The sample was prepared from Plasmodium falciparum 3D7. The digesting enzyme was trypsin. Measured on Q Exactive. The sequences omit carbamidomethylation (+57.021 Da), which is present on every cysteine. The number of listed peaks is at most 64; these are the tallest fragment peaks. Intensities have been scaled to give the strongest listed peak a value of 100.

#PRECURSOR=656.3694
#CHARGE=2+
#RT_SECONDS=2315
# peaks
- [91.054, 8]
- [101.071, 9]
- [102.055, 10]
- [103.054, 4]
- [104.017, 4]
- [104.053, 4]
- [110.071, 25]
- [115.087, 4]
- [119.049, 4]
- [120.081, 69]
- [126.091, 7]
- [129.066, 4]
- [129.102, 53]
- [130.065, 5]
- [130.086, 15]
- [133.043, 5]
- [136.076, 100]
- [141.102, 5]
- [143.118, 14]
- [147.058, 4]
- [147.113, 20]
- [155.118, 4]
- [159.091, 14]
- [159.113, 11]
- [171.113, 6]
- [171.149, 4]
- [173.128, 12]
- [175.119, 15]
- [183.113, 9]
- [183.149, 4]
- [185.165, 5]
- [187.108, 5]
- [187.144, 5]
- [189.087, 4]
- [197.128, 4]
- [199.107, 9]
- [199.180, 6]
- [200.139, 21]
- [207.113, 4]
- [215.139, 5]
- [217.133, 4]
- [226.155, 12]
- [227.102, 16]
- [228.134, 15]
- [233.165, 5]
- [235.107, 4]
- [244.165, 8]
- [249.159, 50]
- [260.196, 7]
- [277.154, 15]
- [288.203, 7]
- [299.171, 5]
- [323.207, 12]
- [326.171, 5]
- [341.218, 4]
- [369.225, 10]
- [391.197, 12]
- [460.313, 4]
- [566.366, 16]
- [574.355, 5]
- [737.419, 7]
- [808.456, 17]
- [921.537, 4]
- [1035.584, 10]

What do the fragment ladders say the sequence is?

Precursor neutral mass is 1310.724 Da (m/z 656.3694, charge state 2+).

y ladder, starting at 19.018 for water plus a proton, read from the C-terminus:
y1 147.113: +128.095 = K
y2 260.196: +113.083 = L/I
y4 460.313: +200.117 = a gap (could be L/I + S, or T + V, in either order)
y5 574.355: +114.042 = N
y6 737.419: +163.064 = Y
y7 808.456: +71.037 = A
y8 921.537: +113.081 = L/I
y9 1035.584: +114.047 = N
How far from the last y ion to MH+? 276.15 = a gap (could be L/I + Y, in either order)

The b ions, taken from the N-terminus, build up from a proton (1.007):
b2 277.154: +276.147 = a gap (could be L/I + Y, in either order)
b3 391.197: +114.043 = N

Result: [276.147 Da]NLAYN[200.117 Da]LK, incomplete where a mass is shown. Read L as L or I.

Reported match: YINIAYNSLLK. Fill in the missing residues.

YI accounts for the 276.147 gap (calc. 276.147).
SL accounts for the 200.117 gap (calc. 200.116).
Calculated mass 1310.723 Da; observed 1310.724 Da.

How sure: 99%
Assigned peaks: [(147.113, "y1"), (260.196, "y2"), (460.313, "y4"), (574.355, "y5"), (737.419, "y6"), (808.456, "y7"), (921.537, "y8"), (1035.584, "y9"), (277.154, "b2"), (391.197, "b3"), (129.102, "y1-18"), (130.086, "y1-17"), (249.159, "a2"), (299.171, "internal-NIA"), (341.218, "internal-INI"), (136.076, "Imm-Y")]